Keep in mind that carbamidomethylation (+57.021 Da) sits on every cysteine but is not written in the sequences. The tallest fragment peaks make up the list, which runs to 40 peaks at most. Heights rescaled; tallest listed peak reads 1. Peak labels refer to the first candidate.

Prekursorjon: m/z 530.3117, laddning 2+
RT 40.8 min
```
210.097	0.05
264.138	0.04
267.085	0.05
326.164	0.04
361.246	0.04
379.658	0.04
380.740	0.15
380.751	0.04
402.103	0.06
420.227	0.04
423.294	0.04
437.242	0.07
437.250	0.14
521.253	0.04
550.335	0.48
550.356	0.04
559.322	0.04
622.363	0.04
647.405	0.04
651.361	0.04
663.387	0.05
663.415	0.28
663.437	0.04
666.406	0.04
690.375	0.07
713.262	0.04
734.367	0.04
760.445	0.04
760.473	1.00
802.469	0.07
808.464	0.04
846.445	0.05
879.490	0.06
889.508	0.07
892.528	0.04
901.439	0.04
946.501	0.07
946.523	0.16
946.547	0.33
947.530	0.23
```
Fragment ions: y6^2 380.740; y3-17 420.227; internal PIIV 423.294; y3 437.250; y4 550.335; y5 663.415; y6 760.473; y7 889.508; y8 946.547
Leading candidate: IGEPIIVYR, 0.99
Monoisotopic mass: 1058.6124 Da; Mass error: -3.4 ppm; Cleavages seen: 6 of 8; Species: Candidatus Lokiarchaeum; Neutral mass: 1058.609 Da; Order not fixed by the main ion series: V7-R9

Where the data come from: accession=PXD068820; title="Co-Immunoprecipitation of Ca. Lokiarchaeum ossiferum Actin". Organism of origin: Candidatus Lokiarchaeum ossiferum. Digested with trypsin. The data come from timsTOF HT.